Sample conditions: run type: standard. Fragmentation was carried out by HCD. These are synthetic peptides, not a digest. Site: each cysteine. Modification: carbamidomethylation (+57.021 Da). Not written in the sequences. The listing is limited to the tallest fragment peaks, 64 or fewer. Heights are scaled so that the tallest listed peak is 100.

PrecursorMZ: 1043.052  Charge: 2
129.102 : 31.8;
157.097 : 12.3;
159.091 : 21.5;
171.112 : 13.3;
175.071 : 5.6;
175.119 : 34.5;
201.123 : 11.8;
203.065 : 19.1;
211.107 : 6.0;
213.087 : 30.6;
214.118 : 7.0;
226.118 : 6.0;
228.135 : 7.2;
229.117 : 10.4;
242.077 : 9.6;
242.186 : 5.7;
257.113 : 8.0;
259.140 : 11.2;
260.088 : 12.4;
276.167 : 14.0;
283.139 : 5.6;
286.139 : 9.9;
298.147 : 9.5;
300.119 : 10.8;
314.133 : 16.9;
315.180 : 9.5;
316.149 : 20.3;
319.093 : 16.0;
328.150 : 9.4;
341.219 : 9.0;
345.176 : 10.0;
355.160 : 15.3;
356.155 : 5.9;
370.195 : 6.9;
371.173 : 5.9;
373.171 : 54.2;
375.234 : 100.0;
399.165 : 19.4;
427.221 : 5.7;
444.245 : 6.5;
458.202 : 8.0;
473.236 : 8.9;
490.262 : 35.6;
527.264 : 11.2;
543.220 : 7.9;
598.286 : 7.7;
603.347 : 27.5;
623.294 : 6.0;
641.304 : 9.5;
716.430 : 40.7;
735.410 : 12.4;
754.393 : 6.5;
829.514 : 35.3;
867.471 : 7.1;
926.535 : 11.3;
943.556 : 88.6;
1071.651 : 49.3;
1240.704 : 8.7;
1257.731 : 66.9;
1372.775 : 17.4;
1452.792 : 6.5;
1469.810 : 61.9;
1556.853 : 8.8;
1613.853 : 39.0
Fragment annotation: y1 175.119 | y2 276.167 | y3 375.234 | y4 490.262 | y5 603.347 | y6 716.430 | y7 829.514 | y8 943.556 | y9 1071.651 | y10 1257.731 | y12 1469.810 | y12 2+ 735.410 | y13 1556.853 | y14 1613.853 | b2 203.065 | b3 316.149 | b4 373.171 | y2-NH3 259.140 | y4-NH3 473.236 | y8-NH3 926.535 | y10-NH3 1240.704 | y12-NH3 1452.792 | b4-H2O 355.160 | b7-H2O 598.286 | a2 175.071 | a4 345.176 | internal GV-CO 129.102 | internal GV 157.097 | internal LG 171.112 | internal VT 201.123 | internal PD 213.087 | internal GVG 214.118 | internal NL 228.135 | internal DL 229.117 | internal DLG 286.139 | internal SPD 300.119 | internal WK 315.180 | internal NLL 341.219 | internal PDW 399.165 | internal PDWK 527.264 | internal PDWKN 641.304 | internal PDWKNL 754.393 | imm W 159.091
Call: SDLGVGSPDWKNLLIDVTR
Reliability: very strong, 99%
Mods: none; Elemental formula: C92H149N25O30; Calculated monoisotopic mass: 2084.0902 Da; Cleavages seen: 16 of 18; Residues whose order the peaks leave open: S1-D2, P8-D9